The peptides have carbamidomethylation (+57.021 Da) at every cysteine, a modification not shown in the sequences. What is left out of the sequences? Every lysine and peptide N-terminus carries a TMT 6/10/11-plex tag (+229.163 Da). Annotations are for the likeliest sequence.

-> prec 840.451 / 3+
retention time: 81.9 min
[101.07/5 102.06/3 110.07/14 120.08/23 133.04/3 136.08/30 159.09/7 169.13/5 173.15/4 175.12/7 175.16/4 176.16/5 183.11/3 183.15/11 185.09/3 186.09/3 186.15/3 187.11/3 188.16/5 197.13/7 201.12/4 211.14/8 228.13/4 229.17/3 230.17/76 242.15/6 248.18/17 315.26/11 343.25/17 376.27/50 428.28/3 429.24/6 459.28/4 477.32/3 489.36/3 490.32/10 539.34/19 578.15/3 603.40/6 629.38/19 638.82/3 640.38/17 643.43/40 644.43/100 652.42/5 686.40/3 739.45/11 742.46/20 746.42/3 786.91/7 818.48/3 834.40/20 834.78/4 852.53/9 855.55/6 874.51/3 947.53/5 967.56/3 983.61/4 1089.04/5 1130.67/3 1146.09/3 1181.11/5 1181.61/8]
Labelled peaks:
- y1+, 376.27
- y2+, 539.34
- y3+, 652.42
- y4+, 739.45
- y5+, 852.53
- y11++, 786.91
- y16++, 1089.04
- b1+, 343.25
- b2+, 490.32
- b3+, 603.40
- b6+, 947.53
- a1+, 315.26
- parent-NH3+++, 834.78
- Imm-E, 102.06
- Imm-F, 120.08
- Imm-Y, 136.08
- intact tag, 230.17
Rank 1: LFLTNESGYYLDISLYK and a sodium ion in place of a proton (+21.982 Da), position not fixed by the fragments 0.90
Organism: Mus musculus

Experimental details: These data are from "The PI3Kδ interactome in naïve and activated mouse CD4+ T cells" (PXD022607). The sample was taken from Mus musculus. Recorded for this sample: material: CD4+ T cell blasts; extract: streptavidin affinity purification; mixed: p110δ-AviTag vs control pull-down, unstimulated vs TCR-stimulated. For digestion, trypsin was used. Spectra from Q Exactive Plus, fragmentation method HCD.